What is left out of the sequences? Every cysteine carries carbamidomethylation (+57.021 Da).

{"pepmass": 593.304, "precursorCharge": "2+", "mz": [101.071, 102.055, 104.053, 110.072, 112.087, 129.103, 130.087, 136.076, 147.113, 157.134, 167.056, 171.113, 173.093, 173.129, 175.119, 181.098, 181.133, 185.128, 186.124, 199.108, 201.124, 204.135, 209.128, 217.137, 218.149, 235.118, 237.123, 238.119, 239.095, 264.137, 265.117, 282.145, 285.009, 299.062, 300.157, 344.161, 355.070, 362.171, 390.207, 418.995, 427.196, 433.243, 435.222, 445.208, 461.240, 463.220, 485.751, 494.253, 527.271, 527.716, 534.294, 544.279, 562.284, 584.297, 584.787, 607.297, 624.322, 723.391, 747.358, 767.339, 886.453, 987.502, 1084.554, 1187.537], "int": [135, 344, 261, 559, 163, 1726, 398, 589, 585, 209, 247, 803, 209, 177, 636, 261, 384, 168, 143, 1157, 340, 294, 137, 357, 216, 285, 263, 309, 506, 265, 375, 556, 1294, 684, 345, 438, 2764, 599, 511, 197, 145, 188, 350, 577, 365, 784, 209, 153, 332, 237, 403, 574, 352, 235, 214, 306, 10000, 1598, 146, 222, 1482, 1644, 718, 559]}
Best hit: TPTYVPHSAGR (high, 99%)
PTMs: none | Share of listed intensity explained: 67% | Taxon: Trypanosoma brucei | Measured neutral mass: 1184.593 Da
Ion assignments: 175.12 y1 | 390.21 y4 | 527.27 y5 | 264.14 y5^2+ | 624.32 y6 | 723.39 y7 | 886.45 y8 | 987.50 y9 | 494.25 y9^2+ | 1084.55 y10 | 199.11 b2 | 300.16 b3 | 463.22 b4 | 562.28 b5 | 607.30 y6-17 | 435.22 y8-17^2+ | 181.10 b2-18 | 282.15 b3-18 | 445.21 b4-18 | 544.28 b5-18 | 171.11 a2 | 534.29 a5 | 584.30 precursor-18^2+ | 584.79 precursor-17^2+ | 235.12 int(PH) | 237.12 int(TY-28) | 265.12 int(TY) | 344.16 int(PTY-18) | 362.17 int(PTY) | 461.24 int(PTYV) | 110.07 Imm-H | 112.09 Imm-R-17 | 136.08 Imm-Y

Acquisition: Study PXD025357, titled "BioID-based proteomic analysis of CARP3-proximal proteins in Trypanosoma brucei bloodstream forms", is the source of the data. Source species: Trypanosoma brucei. Experimental condition: material: cells; time: bloodstream form. enzyme=trypsin. Data acquired on Q Exactive. Fragment peaks have been charge-reduced to 1+ wherever their charge could be determined.